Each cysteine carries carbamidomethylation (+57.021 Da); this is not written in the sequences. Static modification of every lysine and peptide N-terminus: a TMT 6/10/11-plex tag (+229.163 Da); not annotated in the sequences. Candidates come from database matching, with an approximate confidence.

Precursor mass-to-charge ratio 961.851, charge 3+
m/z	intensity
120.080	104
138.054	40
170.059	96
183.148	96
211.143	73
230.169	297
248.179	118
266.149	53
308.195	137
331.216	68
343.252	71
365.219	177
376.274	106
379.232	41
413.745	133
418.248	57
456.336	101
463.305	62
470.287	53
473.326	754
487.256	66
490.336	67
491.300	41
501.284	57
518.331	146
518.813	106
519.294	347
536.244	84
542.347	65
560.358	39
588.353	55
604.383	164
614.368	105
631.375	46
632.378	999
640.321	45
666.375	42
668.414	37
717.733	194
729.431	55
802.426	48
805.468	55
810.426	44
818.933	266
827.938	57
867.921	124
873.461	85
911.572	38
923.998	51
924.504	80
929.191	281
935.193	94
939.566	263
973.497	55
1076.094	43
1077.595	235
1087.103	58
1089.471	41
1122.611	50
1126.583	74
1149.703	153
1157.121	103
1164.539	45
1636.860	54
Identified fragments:
376.27 y1+ +K
473.33 y2+ +P
640.32 y3+ +S[Phospho]
536.24 y6++ +CRD
867.92 y13++
1126.58 y18++
331.22 b1+ +T
418.25 b2+ +S
519.29 b3+ +T
632.38 b4+ +L
729.43 b5+ +P
939.57 b7+ +PL
1149.70 b9+ +PL
1122.61 b19++
542.35 y3-H3PO4+
973.50 y6-H3PO4+
487.26 y6-H3PO4++
1636.86 y13-H3PO4+
818.93 y13-H3PO4++
924.00 y15-H3PO4++
1077.60 y18-H3PO4++
501.28 b3-H2O+
614.37 b4-H2O+
1157.12 b20-H3PO4++
491.30 a3+
604.38 a4+
911.57 a7+
929.19 precursor-H3PO4+++
183.15 internal LP-CO
211.14 internal LP
266.15 internal PPA
308.20 internal LPP
379.23 internal LPPA
518.33 internal PPLPL
230.17 cleaved tag
924.50 y15-H3PO4++ M+1
Sequence: TSTLPPLPLPPALLGDCRDS[Phospho]PK
Estimated confidence: 99%
Theoretical neutral mass: 2882.5383 Da
Cleavages seen: 11 of 21
From protein: Cyclin-dependent kinase 12 (cdk12, F1R6Y1)
Location: 565-586
Protein's organism: Danio rerio
Measured neutral mass: 2882.531 Da

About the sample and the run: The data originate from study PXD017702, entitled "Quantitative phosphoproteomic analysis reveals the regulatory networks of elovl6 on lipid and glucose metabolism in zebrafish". The sample was sourced from Danio rerio. Recorded for this sample: material: liver; extract: IMAC phosphopeptide enrichment; tmt mix: wild type and elovl6 knockout livers. For digestion, trypsin was used. Acquisition details: instrument Q Exactive Plus, fragmentation HCD.